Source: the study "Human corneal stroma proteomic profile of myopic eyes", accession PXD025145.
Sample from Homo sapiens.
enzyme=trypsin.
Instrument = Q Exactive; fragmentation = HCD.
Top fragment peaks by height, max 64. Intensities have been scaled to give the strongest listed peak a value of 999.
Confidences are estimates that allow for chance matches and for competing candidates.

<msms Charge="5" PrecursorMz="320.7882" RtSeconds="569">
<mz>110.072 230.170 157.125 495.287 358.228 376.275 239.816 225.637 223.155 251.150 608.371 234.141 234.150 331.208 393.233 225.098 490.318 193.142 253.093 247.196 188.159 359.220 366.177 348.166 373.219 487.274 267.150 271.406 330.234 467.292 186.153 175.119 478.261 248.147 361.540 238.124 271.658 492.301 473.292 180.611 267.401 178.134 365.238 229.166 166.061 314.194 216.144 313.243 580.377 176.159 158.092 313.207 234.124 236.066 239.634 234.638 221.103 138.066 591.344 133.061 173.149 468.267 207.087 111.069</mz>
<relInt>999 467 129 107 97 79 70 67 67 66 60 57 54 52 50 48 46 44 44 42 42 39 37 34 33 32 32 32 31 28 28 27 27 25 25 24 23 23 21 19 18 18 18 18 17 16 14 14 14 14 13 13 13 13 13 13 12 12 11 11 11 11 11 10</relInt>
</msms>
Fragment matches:
  110.072 imm(H)
  230.170 whole tag
  495.287 b2
  358.228 b1
  376.275 y1
  223.155 internal-HL-CO
  251.150 internal-HL
  608.371 b3
  225.098 internal-DH-CO
  490.318 y2
  253.093 internal-DH
  366.177 internal-HLD
  373.219 b4^2+
  487.274 b6^2+
  330.234 a1
  467.292 a2
  478.261 b2-NH3
  248.147 b2^2+
  473.292 y2-NH3
  314.194 y3^2+
  580.377 a3
  239.634 b2-NH3^2+
  591.344 b3-NH3
Top hit: [+229.1629]-QHLHLDHNK[+229.1629] - 99%
Modifications: a TMT 6/10/11-plex tag on the N-terminus and a TMT 6/10/11-plex tag on K9 | Formula: C65[13C]8H116N20[15N]2O18 | Explained intensity: 67% | Bonds covered: 7 of 8 | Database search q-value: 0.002 | Protein's organism: Homo sapiens | Residues the ladder does not order: L5-D6